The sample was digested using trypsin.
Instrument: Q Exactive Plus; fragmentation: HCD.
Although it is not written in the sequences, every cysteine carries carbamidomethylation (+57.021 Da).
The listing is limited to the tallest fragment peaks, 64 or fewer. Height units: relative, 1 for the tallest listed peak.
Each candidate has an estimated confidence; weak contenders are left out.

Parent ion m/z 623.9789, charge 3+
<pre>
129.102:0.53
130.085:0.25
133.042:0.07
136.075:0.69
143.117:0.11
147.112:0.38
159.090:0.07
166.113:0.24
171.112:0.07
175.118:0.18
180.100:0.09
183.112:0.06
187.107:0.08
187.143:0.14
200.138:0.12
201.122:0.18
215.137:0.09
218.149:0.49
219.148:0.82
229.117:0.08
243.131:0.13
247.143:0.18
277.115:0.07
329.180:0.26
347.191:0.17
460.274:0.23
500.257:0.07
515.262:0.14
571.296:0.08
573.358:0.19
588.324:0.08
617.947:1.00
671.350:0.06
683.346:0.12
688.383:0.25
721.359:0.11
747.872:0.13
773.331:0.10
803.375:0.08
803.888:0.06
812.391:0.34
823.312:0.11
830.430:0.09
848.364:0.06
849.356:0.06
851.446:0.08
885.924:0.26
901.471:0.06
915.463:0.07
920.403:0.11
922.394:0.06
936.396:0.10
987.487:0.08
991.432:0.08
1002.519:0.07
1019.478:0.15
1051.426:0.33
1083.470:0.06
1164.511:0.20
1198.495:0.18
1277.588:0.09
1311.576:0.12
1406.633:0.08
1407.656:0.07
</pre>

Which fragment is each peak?
219.148	a2
136.075	immonium Y
129.102	y1-H2O
218.149	y2
147.112	y1
812.391	y14++
885.924	y15++
329.180	y3-H2O
130.085	y1-NH3
688.383	y6
460.274	y4
573.358	y5
201.122	y2-NH3
247.143	b2
347.191	y3
1019.478	b9
243.131	internal-IE
747.872	y13++
200.138	y2-H2O
683.346	y12++
215.137	internal-IE-CO
851.446	y7
229.117	internal-N[+0.9840]I
277.115	internal-FE

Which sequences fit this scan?
  VFEETRDAAYN[+0.9840]IIEAK [0.99]